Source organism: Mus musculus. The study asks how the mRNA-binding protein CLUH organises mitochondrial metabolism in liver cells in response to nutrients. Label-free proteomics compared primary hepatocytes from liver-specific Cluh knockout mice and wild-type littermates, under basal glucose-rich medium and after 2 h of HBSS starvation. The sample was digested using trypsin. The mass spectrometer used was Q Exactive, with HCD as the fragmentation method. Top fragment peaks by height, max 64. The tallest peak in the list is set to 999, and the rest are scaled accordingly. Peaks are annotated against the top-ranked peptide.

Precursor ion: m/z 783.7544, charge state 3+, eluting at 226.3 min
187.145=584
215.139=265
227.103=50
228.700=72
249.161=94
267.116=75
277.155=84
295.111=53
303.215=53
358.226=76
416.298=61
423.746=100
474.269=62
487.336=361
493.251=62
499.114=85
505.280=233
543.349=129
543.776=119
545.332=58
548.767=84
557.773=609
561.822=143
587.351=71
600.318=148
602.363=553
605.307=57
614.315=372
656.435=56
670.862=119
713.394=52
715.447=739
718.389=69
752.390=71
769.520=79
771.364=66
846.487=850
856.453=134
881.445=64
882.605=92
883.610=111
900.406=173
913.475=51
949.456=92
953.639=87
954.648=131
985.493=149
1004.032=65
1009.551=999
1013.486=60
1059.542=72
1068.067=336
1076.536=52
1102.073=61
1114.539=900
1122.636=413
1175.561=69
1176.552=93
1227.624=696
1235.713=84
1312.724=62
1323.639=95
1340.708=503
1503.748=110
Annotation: 303.215 (y2); 416.298 (y3); 487.336 (y4); 602.363 (y5); 715.447 (y6); 358.226 (y6(2+)); 846.487 (y7); 423.746 (y7(2+)); 1009.551 (y8); 505.280 (y8(2+)); 1122.636 (y9); 561.822 (y9(2+)); 1235.713 (y10); 1068.067 (y17(2+)); 215.139 (b2); 856.453 (b7); 985.493 (b8); 493.251 (b8(2+)); 1114.539 (b9); 557.773 (b9(2+)); 1227.624 (b10); 614.315 (b10(2+)); 1340.708 (b11); 670.862 (b11(2+)); 752.390 (b12(2+)); 1102.073 (b18(2+)); 1059.542 (y17-17(2+)); 548.767 (b9-18(2+)); 605.307 (b10-18(2+)); 187.145 (a2); 249.161 (internal-LY-28); 267.116 (internal-YM-28); 277.155 (internal-LY); 295.111 (internal-YM)
Proposed sequence: TIEDRIQEEILYMLDALRK (0.99)
Chemical formula: C103H173N27O33S | Monoisotopic mass: 2348.2410 Da | Precursor error: +0.2 ppm | Intensity explained: 80% | Cleavages seen: 13 of 18 | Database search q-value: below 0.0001 | Protein match: Cytochrome P450 2C70 (Cyp2c70, Q91W64) | Residues: 140-158 | Protein's organism: Mus musculus